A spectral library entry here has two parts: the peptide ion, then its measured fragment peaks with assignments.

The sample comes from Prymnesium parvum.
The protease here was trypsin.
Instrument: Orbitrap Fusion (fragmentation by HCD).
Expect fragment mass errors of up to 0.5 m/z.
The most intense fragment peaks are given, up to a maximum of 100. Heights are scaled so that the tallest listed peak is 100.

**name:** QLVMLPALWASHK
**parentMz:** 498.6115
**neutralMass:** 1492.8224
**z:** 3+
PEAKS
128.2 (19)
129.2 (69)
130.2 (41)
132.1 (20)
136.0 (100)
141.1 (30)
147.1 (70) (y1)
155.4 (14)
156.2 (16)
157.2 (42)
158.1 (26)
159.1 (66) (imm W)
160.1 (15)
169.2 (75)
173.1 (48)
175.2 (26)
183.1 (22)
185.1 (45)
186.0 (15)
187.1 (19)
196.9 (20)
197.2 (25)
201.2 (16)
201.8 (17)
203.0 (46)
206.2 (25)
213.1 (16)
215.2 (20)
216.2 (15)
217.1 (37)
221.1 (16)
223.2 (14)
225.1 (14) (b2-NH3)
229.1 (27)
231.1 (62)
242.3 (18)
245.2 (27)
248.1 (14)
259.1 (14)
284.1 (24) (y2)
293.1 (16)
294.2 (16)
296.3 (37)
307.0 (16)
319.3 (35)
320.1 (19)
324.2 (38)
324.8 (17)
326.2 (25)
328.3 (20)
333.1 (14)
344.2 (26)
358.8 (16)
363.2 (22)
365.6 (34)
371.1 (60) (y3)
377.8 (14)
386.4 (23)
417.4 (17)
427.4 (27)
432.5 (31)
442.3 (24) (y4)
454.1 (19)
454.4 (27)
455.3 (55) (y8++)
457.2 (28)
466.1 (16)
466.4 (17)
480.1 (23)
481.0 (17)
487.1 (16)
488.2 (19)
489.5 (22)
490.3 (16)
505.7 (17)
513.1 (16)
539.4 (19)
550.3 (15)
563.4 (14)
567.3 (39) (b5-H2O)
610.3 (23) (y5-H2O)
623.5 (15)
626.2 (16)
628.3 (54) (y5)
633.5 (33)
634.3 (14)
647.0 (14)
647.3 (16)
664.7 (16)
683.2 (20)
721.4 (28)
723.4 (19)
735.4 (31)
741.3 (25) (y6)
741.6 (15)
766.3 (14)
812.4 (28) (y7)
812.9 (22)
909.4 (68) (y8)
1116.8 (16)
END
Posterior probability: 99%

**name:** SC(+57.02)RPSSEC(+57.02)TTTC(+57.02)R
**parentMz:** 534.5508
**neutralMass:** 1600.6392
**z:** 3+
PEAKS
129.1 (68)
130.2 (27)
133.0 (92)
136.1 (32)
143.1 (22)
147.2 (33)
149.1 (14)
157.1 (31) (y1-H2O)
158.1 (17)
159.2 (15)
166.1 (14)
169.1 (14)
171.2 (24)
175.1 (69) (y1)
185.1 (22)
187.2 (17)
192.1 (21)
199.1 (23)
202.0 (15)
209.1 (18)
221.1 (34)
223.1 (31)
225.1 (15)
226.0 (17)
227.1 (24)
234.1 (49)
237.2 (19)
243.2 (14)
244.2 (21)
246.2 (29)
247.1 (19)
248.1 (25) (b2)
254.1 (15)
262.1 (35)
268.0 (14)
282.1 (14)
288.2 (19)
295.0 (14)
300.1 (17)
304.1 (19)
311.3 (14)
318.1 (23) (y2-NH3)
319.2 (32)
320.0 (17)
331.2 (15)
335.1 (22) (y2)
336.1 (17)
365.3 (37)
370.1 (23)
371.1 (22)
378.1 (19)
389.3 (20)
395.2 (21)
403.2 (15)
404.1 (45) (b3)
405.3 (14) (b3 M+1)
406.1 (32)
420.3 (26)
428.2 (20)
436.2 (54) (y3)
437.1 (29)
471.3 (41)
475.9 (17)
492.2 (17)
501.3 (24) (b4)
517.2 (44)
518.3 (19)
526.2 (19)
537.3 (100) (y4)
538.2 (54)
539.1 (24)
570.2 (18)
588.2 (17) (b5)
589.2 (22)
594.3 (14)
621.3 (15) (y5-NH3)
638.3 (65) (y5)
639.3 (50)
640.3 (21)
647.4 (14)
648.3 (16)
650.3 (41)
650.6 (23)
663.3 (23)
669.4 (15)
673.2 (19)
674.3 (24)
675.4 (30)
676.4 (16)
689.2 (23)
690.3 (14)
721.5 (14)
734.3 (17)
793.4 (14)
798.3 (29) (y6)
799.3 (27)
800.4 (21)
804.3 (64) (b7)
805.3 (73)
808.5 (90)
END
Posterior probability: 99%

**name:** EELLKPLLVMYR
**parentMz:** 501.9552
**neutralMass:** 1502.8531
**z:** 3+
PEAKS
129.2 (100)
130.1 (18)
136.1 (32) (imm Y)
155.1 (10)
157.1 (9) (y1-H2O)
158.0 (8)
159.1 (6)
165.2 (5)
167.1 (7)
169.2 (6)
171.1 (14)
173.1 (7)
174.0 (8)
175.1 (63) (y1)
182.1 (12)
183.2 (12)
185.2 (13)
186.0 (7)
195.1 (16)
197.1 (12)
199.1 (16)
201.1 (7)
203.1 (7)
209.1 (6)
211.2 (16)
213.2 (7)
214.1 (6)
215.2 (6)
217.1 (9)
226.2 (5)
231.0 (23) (a2)
232.2 (63)
233.1 (15)
239.2 (5)
241.2 (19)
242.1 (12)
243.1 (12)
244.1 (5)
245.2 (6)
252.2 (6)
254.2 (7)
257.1 (6)
259.0 (13) (b2)
261.1 (6)
269.2 (10)
270.1 (5)
277.2 (6)
279.1 (6)
284.3 (6)
285.1 (5)
287.2 (5)
299.1 (5)
311.2 (7)
312.4 (5)
313.2 (8)
321.2 (25) (y2-NH3)
322.1 (6)
324.2 (15)
326.1 (8)
338.2 (37) (y2)
339.3 (20)
341.2 (6)
342.2 (11)
344.0 (8)
354.2 (16) (b3-H2O)
368.0 (6)
372.2 (10) (b3)
403.2 (6)
407.3 (11)
423.2 (11)
434.2 (6)
439.1 (6)
452.2 (28) (y3-NH3)
453.1 (6) (y3-NH3 M+1)
457.4 (5)
467.2 (12) (b4-H2O)
469.2 (74) (y3)
470.1 (22) (y3 M+1)
480.3 (5)
485.3 (5) (b4)
568.3 (74) (y4)
568.9 (10)
569.3 (11)
573.3 (5)
673.5 (6)
678.5 (5)
681.3 (16) (y5)
681.6 (9)
682.4 (9)
693.4 (6)
725.4 (6)
742.2 (11)
743.4 (5)
744.2 (5)
805.5 (18) (b7-H2O)
806.1 (6)
806.5 (12)
890.5 (5)
891.6 (56) (y7)
892.5 (11) (y7 M+1)
END
Posterior probability: 99%